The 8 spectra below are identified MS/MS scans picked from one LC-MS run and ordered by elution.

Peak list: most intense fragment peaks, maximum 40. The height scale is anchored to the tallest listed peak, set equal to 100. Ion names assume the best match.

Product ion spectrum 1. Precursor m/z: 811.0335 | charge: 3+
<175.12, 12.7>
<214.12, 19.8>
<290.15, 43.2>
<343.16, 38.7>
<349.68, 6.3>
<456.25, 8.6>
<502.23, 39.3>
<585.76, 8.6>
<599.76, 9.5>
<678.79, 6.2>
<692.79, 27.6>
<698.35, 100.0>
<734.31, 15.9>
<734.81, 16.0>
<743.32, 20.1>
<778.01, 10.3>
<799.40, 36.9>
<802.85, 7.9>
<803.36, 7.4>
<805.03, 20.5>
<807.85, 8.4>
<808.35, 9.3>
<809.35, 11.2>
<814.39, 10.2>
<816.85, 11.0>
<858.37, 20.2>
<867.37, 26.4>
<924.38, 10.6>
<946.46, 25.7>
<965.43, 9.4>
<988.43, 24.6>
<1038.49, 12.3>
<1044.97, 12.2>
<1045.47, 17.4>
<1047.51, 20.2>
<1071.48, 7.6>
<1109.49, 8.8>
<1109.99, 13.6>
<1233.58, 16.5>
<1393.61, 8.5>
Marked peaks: 175.12 (y1), 290.15 (y2), 502.23 (y4), 698.35 (y6), 349.68 (y6(2+)), 799.40 (y7), 946.46 (y8), 1047.51 (y9), 1233.58 (y11), 1393.61 (y12), 809.35 (y14(2+)), 924.38 (y16(2+)), 988.43 (y17(2+)), 1044.97 (y18(2+)), 1109.49 (y19(2+)), 778.01 (y20(3+)), 214.12 (b2), 343.16 (b3), 456.25 (b4), 814.39 (b7), 1038.49 (b9), 599.76 (b10(2+)), 692.79 (b12(2+)), 743.32 (b13(2+)), 816.85 (b14(2+)), 867.37 (b15(2+)), 965.43 (b17(2+)), 1071.48 (b19(2+)), 734.31 (b13-18(2+)), 807.85 (b14-18(2+)), 858.37 (b15-18(2+)), 805.03 (p-18(3+)), 734.81 (b13-18(2+)+i), 808.35 (b14-18(2+)+i), 1045.47 (y18(2+)+i), 1109.99 (y19(2+)+i)
Top hit: VNEIKDDSHC(cam)GETFTPVPDDR
Probability: 99%

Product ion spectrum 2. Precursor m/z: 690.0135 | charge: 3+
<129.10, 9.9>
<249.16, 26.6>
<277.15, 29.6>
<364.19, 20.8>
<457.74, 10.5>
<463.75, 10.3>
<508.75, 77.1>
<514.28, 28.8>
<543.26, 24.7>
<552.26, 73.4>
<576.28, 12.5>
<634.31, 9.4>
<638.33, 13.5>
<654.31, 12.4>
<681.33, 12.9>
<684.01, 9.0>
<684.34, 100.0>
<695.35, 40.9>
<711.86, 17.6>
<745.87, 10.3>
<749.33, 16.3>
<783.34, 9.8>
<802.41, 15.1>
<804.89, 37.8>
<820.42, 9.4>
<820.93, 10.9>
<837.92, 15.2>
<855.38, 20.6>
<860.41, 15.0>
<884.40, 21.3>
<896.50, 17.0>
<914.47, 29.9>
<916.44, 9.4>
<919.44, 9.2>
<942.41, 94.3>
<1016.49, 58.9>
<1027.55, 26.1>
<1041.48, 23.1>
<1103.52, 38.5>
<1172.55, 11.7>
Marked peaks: 638.33 (y6), 695.35 (y7), 855.38 (y8), 942.41 (y9), 1041.48 (y10), 914.47 (b10), 457.74 (b10(2+)), 1027.55 (b11), 514.28 (b11(2+)), 684.01 (p-18(3+)), 684.34 (p-17(3+))
Top hit: KNTAVTGGANLVSC(cam)GGSGYVR
Probability: 90%

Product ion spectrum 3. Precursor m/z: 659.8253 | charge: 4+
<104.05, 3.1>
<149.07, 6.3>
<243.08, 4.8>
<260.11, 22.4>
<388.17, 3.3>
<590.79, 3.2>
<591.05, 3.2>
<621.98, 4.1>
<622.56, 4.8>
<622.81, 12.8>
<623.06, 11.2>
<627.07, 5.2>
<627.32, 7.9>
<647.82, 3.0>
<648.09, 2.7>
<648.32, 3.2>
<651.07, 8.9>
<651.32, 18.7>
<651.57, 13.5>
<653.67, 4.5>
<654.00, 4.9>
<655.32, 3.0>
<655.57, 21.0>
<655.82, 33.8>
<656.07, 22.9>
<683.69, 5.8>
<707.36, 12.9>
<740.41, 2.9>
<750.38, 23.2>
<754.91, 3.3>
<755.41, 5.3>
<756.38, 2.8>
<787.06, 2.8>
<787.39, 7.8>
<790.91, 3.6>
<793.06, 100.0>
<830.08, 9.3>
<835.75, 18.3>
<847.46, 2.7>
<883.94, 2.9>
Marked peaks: 683.69 (y16(3+)), 707.36 (y17(3+)), 750.38 (y18(3+)), 793.06 (y19(3+)), 835.75 (y20(3+)), 627.07 (y20(4+)), 260.11 (b2), 388.17 (b3), 243.08 (b2-17), 655.32 (p-18(4+)), 655.57 (p-17(4+)), 104.05 (imm M), 627.32 (y20(4+)+i), 655.82 (p-17(4+)+i), 656.07 (p-17(4+)+2i)
Top hit: MQQEAAQRESEELQHVQWRPR
Probability: 90%

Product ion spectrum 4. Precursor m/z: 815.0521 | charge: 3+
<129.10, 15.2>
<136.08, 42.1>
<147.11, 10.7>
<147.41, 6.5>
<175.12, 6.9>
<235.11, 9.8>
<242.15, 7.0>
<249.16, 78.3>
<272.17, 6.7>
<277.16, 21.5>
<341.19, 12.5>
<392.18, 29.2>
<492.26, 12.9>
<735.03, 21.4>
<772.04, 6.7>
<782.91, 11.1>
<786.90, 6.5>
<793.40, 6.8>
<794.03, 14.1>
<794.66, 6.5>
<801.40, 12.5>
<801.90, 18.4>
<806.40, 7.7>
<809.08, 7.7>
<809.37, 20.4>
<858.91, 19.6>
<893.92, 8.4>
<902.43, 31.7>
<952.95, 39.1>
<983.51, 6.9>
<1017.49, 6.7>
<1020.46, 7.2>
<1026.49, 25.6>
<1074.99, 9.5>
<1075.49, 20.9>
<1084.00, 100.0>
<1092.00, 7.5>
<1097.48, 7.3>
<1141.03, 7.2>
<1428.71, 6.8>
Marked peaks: 147.11 (y1), 341.19 (y3), 983.51 (y9), 492.26 (y9(2+)), 801.40 (y14(2+)), 858.91 (y15(2+)), 902.43 (y16(2+)), 952.95 (y17(2+)), 1026.49 (y18(2+)), 1084.00 (y19(2+)), 277.16 (b2), 392.18 (b3), 129.10 (y1-18), 893.92 (y16-17(2+)), 1017.49 (y18-18(2+)), 1074.99 (y19-18(2+)), 1075.49 (y19-17(2+)), 249.16 (a2), 235.11 (int. YA), 136.08 (imm Y), 801.90 (y14(2+)+i)
Top hit: YIDFTSDYARNNPNGFQVHGK
Probability: 90%

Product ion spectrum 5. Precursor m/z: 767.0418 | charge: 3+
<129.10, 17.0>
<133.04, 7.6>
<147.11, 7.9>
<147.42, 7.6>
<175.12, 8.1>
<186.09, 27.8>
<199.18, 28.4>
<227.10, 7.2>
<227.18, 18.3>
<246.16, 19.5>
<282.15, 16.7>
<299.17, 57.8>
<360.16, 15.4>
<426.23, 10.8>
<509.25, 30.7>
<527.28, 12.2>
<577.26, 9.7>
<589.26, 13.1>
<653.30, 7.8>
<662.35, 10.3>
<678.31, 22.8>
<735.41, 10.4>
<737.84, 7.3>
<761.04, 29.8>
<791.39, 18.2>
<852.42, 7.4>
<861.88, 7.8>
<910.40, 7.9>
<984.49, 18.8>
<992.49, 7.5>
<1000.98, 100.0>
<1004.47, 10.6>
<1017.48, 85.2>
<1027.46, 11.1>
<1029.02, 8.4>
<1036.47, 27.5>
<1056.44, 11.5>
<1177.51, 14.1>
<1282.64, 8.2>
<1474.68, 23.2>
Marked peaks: 175.12 (y1), 246.16 (y2), 577.26 (y5), 678.31 (y6), 791.39 (y7), 1017.48 (y9), 509.25 (y9(2+)), 1177.51 (y10), 589.26 (y10(2+)), 1474.68 (y13), 737.84 (y13(2+)), 852.42 (y15(2+)), 1000.98 (y18(2+)), 186.09 (b2), 299.17 (b3), 1282.64 (b12), 282.15 (b3-17), 761.04 (p-18(3+)), 227.10 (int. PE), 426.23 (int. PAEK), 527.28 (int. PAEKT), 133.04 (imm C(cam))
Top hit: QGLPAEKTPSLC(cam)PELTTDDAR
Probability: 90%

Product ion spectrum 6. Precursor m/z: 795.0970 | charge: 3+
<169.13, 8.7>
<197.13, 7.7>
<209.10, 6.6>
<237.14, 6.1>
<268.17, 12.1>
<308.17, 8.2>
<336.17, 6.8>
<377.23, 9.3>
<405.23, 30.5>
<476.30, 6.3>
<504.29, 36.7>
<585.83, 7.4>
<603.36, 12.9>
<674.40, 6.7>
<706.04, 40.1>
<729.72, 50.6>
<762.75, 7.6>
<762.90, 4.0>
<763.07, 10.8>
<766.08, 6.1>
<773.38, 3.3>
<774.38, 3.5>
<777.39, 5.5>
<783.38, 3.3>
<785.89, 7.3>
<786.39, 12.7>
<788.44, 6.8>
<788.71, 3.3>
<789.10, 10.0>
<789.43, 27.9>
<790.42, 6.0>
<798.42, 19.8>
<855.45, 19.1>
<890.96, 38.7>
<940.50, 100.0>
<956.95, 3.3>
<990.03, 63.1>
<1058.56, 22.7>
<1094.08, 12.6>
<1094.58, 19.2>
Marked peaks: 585.83 (y9(2+)), 798.42 (y13(2+)), 855.45 (y14(2+)), 890.96 (y15(2+)), 940.50 (y16(2+)), 990.03 (y17(2+)), 1058.56 (y18(2+)), 706.04 (y18(3+)), 1094.08 (y19(2+)), 729.72 (y19(3+)), 762.75 (y20(3+)), 197.13 (b2), 268.17 (b3), 405.23 (b4), 504.29 (b5), 603.36 (b6), 674.40 (b7), 788.44 (b8), 169.13 (a2), 377.23 (a4), 476.30 (a5), 789.43 (p-17(3+)), 209.10 (int. AH), 237.14 (int. HV), 308.17 (int. VAH), 1094.58 (y19(2+)+i)
Top hit: PVAHVVANPQAEGQLQWLNRR
Probability: 90%

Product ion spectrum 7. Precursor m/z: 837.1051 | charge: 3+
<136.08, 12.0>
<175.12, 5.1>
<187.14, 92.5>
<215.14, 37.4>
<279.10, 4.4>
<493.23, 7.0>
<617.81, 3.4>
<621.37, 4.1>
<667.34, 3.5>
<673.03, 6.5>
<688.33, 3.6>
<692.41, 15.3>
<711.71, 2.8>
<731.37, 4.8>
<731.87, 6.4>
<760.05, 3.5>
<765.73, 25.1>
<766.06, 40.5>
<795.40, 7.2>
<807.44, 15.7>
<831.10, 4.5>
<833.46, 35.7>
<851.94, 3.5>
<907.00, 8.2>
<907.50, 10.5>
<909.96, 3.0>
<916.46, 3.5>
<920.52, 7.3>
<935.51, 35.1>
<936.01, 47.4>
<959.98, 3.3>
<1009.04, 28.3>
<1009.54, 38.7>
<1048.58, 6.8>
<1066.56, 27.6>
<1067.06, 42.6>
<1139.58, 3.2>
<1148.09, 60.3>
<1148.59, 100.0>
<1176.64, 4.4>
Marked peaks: 175.12 (y1), 621.37 (y5), 692.41 (y6), 807.44 (y7), 920.52 (y8), 1048.58 (y9), 1176.64 (y10), 833.46 (y14(2+)), 907.00 (y15(2+)), 935.51 (y16(2+)), 1009.04 (y17(2+)), 1066.56 (y18(2+)), 1148.09 (y19(2+)), 765.73 (y19(3+)), 215.14 (b2), 493.23 (b4), 617.81 (b10(2+)), 667.34 (b11(2+)), 731.37 (b12(2+)), 795.40 (b13(2+)), 851.94 (b14(2+)), 1139.58 (y19-17(2+)), 187.14 (a2), 831.10 (p-18(3+)), 279.10 (int. YD), 136.08 (imm Y), 731.87 (b12(2+)+i), 766.06 (y19(3+)+i), 907.50 (y15(2+)+i), 936.01 (y16(2+)+i), 1009.54 (y17(2+)+i), 1067.06 (y18(2+)+i), 1148.59 (y19(2+)+i)
Top hit: TIYDFGFPRHVQQIDAAVYLR
Probability: 99%

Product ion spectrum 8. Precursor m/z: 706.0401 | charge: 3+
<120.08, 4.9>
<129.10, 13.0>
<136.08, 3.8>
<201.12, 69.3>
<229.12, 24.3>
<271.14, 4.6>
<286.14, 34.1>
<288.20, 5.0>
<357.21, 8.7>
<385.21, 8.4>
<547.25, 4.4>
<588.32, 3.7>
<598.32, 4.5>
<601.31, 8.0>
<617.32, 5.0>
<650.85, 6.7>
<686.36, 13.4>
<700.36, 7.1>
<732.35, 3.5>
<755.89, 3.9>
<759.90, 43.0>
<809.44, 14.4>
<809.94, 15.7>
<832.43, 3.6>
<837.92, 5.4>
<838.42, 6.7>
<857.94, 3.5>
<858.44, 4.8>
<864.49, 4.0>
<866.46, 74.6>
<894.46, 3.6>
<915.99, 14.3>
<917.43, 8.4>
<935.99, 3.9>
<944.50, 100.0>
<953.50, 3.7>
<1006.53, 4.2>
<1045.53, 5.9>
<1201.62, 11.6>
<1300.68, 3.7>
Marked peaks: 288.20 (y2), 617.32 (y5), 732.35 (y6), 917.43 (y8), 1045.53 (y9), 1201.62 (y11), 601.31 (y11(2+)), 1300.68 (y12), 650.85 (y12(2+)), 686.36 (y13(2+)), 759.90 (y14(2+)), 809.44 (y15(2+)), 866.46 (y16(2+)), 915.99 (y17(2+)), 944.50 (y18(2+)), 229.12 (b2), 286.14 (b3), 385.21 (b4), 598.32 (b6), 857.94 (y16-17(2+)), 935.99 (y18-17(2+)), 201.12 (a2), 357.21 (a4), 700.36 (p-17(3+)), 271.14 (int. GVN), 120.08 (imm F), 809.94 (y15(2+)+i), 858.44 (y16-17(2+)+i)
Top hit: DLGVNVFAVGVKNADEAELR
Probability: 99%

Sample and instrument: Experimental condition: run type: standard. The technique used to fragment the peptides was HCD. Source: synthetic peptides.